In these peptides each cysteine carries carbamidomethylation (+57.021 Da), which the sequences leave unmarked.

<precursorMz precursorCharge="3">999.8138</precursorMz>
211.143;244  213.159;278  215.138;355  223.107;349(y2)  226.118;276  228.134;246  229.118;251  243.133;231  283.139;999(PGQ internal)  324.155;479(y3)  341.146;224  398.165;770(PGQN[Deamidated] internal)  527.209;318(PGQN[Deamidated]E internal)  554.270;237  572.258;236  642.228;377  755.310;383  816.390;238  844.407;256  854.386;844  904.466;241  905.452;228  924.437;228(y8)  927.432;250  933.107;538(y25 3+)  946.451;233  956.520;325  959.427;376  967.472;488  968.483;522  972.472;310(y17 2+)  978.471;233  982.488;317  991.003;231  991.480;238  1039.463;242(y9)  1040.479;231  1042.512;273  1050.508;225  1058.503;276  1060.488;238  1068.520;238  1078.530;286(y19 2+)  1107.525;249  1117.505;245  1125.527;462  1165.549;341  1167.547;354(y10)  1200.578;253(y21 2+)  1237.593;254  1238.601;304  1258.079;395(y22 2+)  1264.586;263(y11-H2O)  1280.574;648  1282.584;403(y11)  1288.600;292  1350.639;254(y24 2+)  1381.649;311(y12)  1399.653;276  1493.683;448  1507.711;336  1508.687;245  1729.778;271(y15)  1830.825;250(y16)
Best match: SLPGQN[Deamidated]EDLVLTGYQVDKN[Deamidated]KDDELTGF
Posterior probability: 0.80
Lower-ranked matches: SLPGQ[Deamidated]NEDLVLTGYQVDKN[Deamidated]KDDELTGF (0.10)
Protein: Cystatin-A (CSTA, P01040); Residues: 72-98; Species: Homo sapiens

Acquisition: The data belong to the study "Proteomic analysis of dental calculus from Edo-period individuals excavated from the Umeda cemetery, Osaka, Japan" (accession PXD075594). Sample from Homo sapiens. Protease: trypsin. Mass spectrometer: Q Exactive Plus. Fragmentation method: HCD.